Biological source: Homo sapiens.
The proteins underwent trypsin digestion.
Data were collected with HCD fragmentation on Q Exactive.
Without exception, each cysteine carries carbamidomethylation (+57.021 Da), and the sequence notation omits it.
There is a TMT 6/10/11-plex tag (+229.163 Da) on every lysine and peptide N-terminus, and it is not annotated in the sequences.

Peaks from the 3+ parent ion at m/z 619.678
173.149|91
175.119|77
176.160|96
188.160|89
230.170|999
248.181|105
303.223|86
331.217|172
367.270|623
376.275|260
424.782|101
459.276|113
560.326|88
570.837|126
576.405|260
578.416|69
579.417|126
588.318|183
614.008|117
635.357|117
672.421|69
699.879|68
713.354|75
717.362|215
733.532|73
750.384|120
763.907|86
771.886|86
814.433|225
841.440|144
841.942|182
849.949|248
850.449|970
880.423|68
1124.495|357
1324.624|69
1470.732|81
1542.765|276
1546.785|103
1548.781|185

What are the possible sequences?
{"TQEEYEDKK": 0.99}

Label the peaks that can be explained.
y(1) (376.275); y(2) (733.532); y(2)(2+) (367.270); y(3)(2+) (424.782); y(5)(2+) (570.837); y(6)(2+) (635.357); y(7)(2+) (699.879); y(8)(2+) (763.907); b(1) (331.217); b(2) (459.276); b(3) (588.318); b(4) (717.362); b(5) (880.423); b(7) (1124.495); a(1) (303.223); a(3) (560.326); parent-NH3(3+) (614.008); intact tag (230.170)